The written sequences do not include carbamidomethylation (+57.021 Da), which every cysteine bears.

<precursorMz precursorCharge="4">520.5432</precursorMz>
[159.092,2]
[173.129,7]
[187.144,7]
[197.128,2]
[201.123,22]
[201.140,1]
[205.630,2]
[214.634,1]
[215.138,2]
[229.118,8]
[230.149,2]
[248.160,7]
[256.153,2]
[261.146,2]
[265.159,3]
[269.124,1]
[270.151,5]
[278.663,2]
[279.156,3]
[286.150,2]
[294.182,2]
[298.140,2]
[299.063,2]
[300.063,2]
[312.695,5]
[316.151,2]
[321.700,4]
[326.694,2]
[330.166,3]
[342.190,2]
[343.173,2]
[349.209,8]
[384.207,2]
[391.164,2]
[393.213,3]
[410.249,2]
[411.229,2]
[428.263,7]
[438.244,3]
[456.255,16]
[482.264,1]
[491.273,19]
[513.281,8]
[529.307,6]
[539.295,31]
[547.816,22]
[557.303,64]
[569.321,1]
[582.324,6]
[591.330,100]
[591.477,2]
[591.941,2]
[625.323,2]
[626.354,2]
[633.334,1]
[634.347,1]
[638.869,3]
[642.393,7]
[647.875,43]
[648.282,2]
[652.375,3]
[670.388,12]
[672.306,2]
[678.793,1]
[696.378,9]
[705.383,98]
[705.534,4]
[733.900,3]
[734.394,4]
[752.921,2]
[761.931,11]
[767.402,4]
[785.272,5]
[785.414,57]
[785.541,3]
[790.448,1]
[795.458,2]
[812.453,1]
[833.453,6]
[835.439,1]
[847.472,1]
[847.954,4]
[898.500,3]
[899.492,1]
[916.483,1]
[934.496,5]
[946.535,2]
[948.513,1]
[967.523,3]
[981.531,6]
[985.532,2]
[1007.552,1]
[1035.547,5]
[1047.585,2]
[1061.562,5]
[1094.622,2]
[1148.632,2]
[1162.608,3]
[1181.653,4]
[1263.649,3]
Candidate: ERGITIDISLWK(me3)FETTK
ID confidence: 90%
Molecular formula: C96H155N23O28
Bonds covered: 13 of 16
Neutral mass: 2078.144 Da
Fragment assignments: y2 +TK (248.16), y3 +T (349.21), y5 +FE (625.32), y6 +K(me3) (795.46), y7 +W (981.53), y7++ (491.27), y8 +L (1094.62), y8++ (547.82), y9 +S (1181.65), y9++ (591.33), y10++ +I (647.88), y11++ +D (705.38), y12++ +I (761.93), y13++ +T (812.45), b2 +ER (286.15), b3 +G (343.17), b4 +I (456.26), b5 +T (557.30), b5++ (279.16), b6 +I (670.39), b7 +D (785.41), b7++ (393.21), b8 +I (898.50), b9 +S (985.53), y2-H2O (230.15), y7-H2O++ (482.26), y9-H2O++ (582.32), y10-H2O++ (638.87), y11-H2O++ (696.38), y12-H2O++ (752.92), b2-NH3 (269.12), b4-H2O (438.24), b5-H2O (539.30), b5-H2O++ (270.15), b6-H2O (652.38), b6-H2O++ (326.69), b7-H2O (767.40), b7-H2O++ (384.21), b9-H2O (967.52), a4 (428.26), a5 (529.31), a6 (642.39), int IS-CO (173.13), int IT-CO (187.14), int IT-H2O (197.13), int IS (201.12), int IT (215.14), int ID (229.12), int DIS-H2O (298.14), int DIS (316.15), int TID (330.17), int WK(me3)FE (633.33), immonium W (159.09)

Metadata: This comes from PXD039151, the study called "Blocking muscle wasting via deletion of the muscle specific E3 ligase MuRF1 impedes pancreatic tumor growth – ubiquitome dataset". The sample was obtained from Mus musculus. The study asks whether the muscle-specific E3 ubiquitin ligase MuRF1 is required for muscle wasting caused by pancreatic cancer. Wild-type and MuRF1 knockout mice received orthotopic KPC pancreatic tumor cells or saline (sham), and tibialis anterior muscles were collected over tumor progression. This dataset covers the ubiquitinome, measured on pooled muscle samples per group. Tibialis anterior muscles pooled per group (3-6 mice), proteins extracted and trypsin digested, diGly (K-ε-GG) peptides enriched with the PTMScan Ubiquitin Remnant Motif kit, LC-MS/MS on Orbitrap Fusion Lumos. Recorded for this sample: material: tibialis anterior muscle (pooled); extract: diGly (K-ε-GG) ubiquitin remnant peptide enrichment. Digestion was done with trypsin. Which instrument and fragmentation? Orbitrap Fusion Lumos and HCD.